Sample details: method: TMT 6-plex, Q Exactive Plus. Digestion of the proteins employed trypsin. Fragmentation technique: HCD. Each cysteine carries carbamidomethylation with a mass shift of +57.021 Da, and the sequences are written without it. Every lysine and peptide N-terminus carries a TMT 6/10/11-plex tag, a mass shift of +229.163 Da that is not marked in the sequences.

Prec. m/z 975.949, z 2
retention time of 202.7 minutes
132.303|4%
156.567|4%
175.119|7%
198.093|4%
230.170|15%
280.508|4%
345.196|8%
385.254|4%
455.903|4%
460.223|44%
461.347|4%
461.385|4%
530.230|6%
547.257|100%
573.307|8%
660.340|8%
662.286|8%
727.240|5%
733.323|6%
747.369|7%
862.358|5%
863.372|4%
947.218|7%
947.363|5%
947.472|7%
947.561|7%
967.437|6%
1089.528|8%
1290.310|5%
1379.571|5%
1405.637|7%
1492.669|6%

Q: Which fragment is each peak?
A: 175.12 is y1 +R; 547.26 is y7; 662.29 is y8 +D; 733.32 is y9 +A; 862.36 is y10 +E; 345.20 is b1 +D; 460.22 is b2 +D; 573.31 is b3 +L; 660.34 is b4 +S; 747.37 is b5 +S; 1089.53 is b8 +LND; 530.23 is y7-17; 967.44 is p-17^2; 230.17 is whole tag

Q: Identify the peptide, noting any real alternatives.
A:
  DDLSSLNDEADGGGGGSR, probability 99%